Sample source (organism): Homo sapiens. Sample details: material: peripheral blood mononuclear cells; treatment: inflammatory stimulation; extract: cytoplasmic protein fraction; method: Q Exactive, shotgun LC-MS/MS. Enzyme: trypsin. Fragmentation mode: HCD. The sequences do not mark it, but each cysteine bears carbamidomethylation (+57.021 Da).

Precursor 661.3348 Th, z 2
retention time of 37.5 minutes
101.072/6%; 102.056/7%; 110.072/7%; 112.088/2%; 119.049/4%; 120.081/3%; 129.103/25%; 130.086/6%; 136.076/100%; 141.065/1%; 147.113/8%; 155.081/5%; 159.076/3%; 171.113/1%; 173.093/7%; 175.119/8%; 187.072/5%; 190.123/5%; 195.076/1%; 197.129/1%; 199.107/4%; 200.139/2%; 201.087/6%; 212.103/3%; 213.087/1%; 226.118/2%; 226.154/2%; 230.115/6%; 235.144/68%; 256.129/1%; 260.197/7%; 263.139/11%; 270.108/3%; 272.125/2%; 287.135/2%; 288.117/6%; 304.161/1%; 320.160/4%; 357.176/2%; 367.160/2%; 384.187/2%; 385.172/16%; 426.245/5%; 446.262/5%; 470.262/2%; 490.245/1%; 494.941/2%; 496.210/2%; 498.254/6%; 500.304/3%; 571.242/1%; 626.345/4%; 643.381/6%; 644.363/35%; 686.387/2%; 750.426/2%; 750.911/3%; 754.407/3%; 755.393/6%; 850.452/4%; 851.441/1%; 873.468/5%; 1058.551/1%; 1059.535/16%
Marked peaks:
m/z 101.072: immonium Q
m/z 102.056: immonium E
m/z 129.103: y1-H2O
m/z 130.086: y1-NH3
m/z 136.076: immonium Y
m/z 141.065: TG-H2O internal
m/z 147.113: y1
m/z 159.076: TG internal
m/z 171.113: PT-CO internal
m/z 187.072: GE internal
m/z 199.107: PT internal
m/z 212.103: TQ-H2O internal
m/z 226.118: QP internal
m/z 230.115: TQ internal
m/z 235.144: a2
m/z 256.129: PTG internal
m/z 260.197: y2
m/z 263.139: b2
m/z 270.108: GET-H2O internal
m/z 288.117: GET internal
m/z 320.160: b3
m/z 384.187: QPTG internal
m/z 385.172: PTGQ[+0.9840] internal
m/z 446.262: y4
m/z 498.254: PTGQ[+0.9840]I internal
m/z 626.345: y6-H2O
m/z 644.363: y6
m/z 754.407: y7-H2O
m/z 755.393: y7-NH3
m/z 873.468: y8
m/z 1059.535: y10
Possible identities:
1) YVGETQPTGQ[+0.9840]IK | 99%
Mods: deamidation on Q10; Matched intensity: 79%; Source protein: Deoxynucleoside triphosphate triphosphohydrolase SAMHD1 (SAMHD1, Q9Y3Z3); Taxon: Homo sapiens